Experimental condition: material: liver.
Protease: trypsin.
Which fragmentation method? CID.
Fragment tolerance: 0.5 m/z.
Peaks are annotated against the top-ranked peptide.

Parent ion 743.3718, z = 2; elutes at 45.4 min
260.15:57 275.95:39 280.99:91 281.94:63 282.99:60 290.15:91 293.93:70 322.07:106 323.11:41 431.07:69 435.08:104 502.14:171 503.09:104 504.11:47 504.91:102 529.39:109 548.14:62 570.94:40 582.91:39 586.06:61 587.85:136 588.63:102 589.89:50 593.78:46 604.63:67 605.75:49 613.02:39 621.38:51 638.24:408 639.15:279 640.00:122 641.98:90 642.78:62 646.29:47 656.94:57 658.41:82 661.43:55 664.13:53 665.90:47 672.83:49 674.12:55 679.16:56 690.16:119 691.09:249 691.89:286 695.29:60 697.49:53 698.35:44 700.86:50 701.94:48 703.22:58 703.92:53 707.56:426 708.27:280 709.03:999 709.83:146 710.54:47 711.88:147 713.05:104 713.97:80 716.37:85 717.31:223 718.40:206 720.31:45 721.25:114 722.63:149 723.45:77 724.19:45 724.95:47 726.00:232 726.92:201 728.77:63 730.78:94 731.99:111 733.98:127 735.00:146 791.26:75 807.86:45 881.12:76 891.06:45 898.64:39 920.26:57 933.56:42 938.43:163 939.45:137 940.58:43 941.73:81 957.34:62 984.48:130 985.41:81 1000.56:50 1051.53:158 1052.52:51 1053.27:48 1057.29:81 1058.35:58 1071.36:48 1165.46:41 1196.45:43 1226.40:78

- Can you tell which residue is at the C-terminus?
  R, arginine.

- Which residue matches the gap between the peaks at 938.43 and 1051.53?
  Gap 113.10: leucine or isoleucine (L/I), residue mass 113.08.

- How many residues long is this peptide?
  12 residues.

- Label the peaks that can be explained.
  y2 at 290.15 | y4 at 502.14 | y8 at 938.43 | y9 at 1051.53 | b2 at 322.07 | b3 at 435.08 | b4 at 548.14 | b8 at 984.48 | b10 at 1196.45 | b6-H2O at 716.37 | b8 iso1 at 985.41 | y9 iso1 at 1052.52

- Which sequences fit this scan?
  1. (cam)-TYIIGELHPDDR (confidence 85%)

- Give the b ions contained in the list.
  b2, b3, b4, b8 and b10.

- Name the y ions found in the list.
  y2, y4, y8 and y9.